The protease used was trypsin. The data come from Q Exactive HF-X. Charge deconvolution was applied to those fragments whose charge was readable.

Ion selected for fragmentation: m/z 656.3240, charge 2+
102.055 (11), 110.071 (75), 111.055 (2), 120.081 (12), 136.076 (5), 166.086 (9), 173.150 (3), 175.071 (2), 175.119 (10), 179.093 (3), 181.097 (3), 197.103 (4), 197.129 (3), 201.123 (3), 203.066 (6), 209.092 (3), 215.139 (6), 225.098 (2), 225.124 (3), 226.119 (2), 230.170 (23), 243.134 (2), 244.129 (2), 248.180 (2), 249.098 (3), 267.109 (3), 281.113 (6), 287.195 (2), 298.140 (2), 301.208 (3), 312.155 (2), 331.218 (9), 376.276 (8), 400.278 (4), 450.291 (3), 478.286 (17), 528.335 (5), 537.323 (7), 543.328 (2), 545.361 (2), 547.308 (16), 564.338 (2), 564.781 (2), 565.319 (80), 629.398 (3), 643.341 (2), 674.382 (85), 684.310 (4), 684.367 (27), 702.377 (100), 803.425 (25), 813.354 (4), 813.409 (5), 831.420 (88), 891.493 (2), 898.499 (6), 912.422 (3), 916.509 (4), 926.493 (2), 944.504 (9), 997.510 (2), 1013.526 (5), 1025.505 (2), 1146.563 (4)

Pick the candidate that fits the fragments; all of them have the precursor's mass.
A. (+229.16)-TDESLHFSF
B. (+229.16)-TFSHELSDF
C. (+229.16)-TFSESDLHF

Pick B, (+229.16)-TFSHELSDF.

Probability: 0.99
Interpreted peaks:
| m/z | ion |
|---|---|
| 166.086 | y1 |
| 281.113 | y2 |
| 331.218 | b1 |
| 478.286 | b2 |
| 565.319 | b3 |
| 702.377 | b4 |
| 831.420 | b5 |
| 944.504 | b6 |
| 1146.563 | b8 |
| 547.308 | b3-H2O |
| 684.367 | b4-H2O |
| 813.409 | b5-H2O |
| 926.493 | b6-H2O |
| 1013.526 | b7-H2O |
| 564.781 | b8-H2O²⁺ |
| 450.291 | a2 |
| 537.323 | a3 |
| 674.382 | a4 |
| 803.425 | a5 |
| 916.509 | a6 |
| 175.071 | SD-CO internal |
| 197.103 | SH-CO internal |
| 201.123 | LS internal |
| 203.066 | SD internal |
| 215.139 | EL-CO internal |
| 225.098 | SH internal |
| 225.124 | EL-H2O internal |
| 243.134 | EL internal |
| 249.098 | HE-H2O internal |
| 267.109 | HE internal |
| 102.055 | immonium E |
| 110.071 | immonium H |
| 120.081 | immonium F |
| 230.170 | intact tag |